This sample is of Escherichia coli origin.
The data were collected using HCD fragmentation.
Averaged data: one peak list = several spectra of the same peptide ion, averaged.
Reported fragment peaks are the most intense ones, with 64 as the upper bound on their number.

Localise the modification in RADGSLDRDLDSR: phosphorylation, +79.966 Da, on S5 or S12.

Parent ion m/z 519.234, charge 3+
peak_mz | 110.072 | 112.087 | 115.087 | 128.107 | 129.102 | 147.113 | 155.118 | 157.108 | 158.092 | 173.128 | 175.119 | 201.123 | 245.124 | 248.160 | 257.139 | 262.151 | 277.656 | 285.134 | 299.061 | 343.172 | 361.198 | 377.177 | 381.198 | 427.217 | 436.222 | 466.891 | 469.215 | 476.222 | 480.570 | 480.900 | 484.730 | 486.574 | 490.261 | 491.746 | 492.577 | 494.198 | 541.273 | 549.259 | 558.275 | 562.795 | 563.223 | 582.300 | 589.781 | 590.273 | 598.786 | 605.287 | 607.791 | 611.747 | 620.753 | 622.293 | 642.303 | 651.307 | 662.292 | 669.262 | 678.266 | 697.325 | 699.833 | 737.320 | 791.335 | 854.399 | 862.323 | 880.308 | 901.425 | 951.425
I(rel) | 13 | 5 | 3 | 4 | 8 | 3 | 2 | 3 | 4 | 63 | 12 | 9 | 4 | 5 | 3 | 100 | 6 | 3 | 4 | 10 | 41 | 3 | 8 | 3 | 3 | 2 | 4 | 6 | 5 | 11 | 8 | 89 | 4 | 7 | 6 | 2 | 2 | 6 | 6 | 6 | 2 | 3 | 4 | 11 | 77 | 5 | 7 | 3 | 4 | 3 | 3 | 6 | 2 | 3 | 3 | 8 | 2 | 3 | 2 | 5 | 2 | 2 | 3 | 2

It is S5, and not S12, that fits y2 at 262.151, y6 2+ at 381.198 and y5 at 605.287. Modification site S5, peptide RADGS(ph)LDRDLDSR.

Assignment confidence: almost certain
Ions assigned:
ion	m/z
imm(R-NH3)	112.087
y1-H2O	157.108
y1-NH3	158.092
y1	175.119
y2-NH3	245.124
y2	262.151
b3	343.172
y3	377.177
y6 2+	381.198
b8-H3PO4 2+	427.217
b5-H3PO4	469.215
b9-H3PO4 2+	484.730
precursor-H3PO4 3+	486.574
y4	490.261
b10-H3PO4 2+	541.273
y10-H3PO4 2+	558.275
b6-H3PO4	582.300
b11-H3PO4 2+	598.786
y5	605.287
b12-H3PO4 2+	642.303
y12-H3PO4 2+	651.307
b7-H3PO4	697.325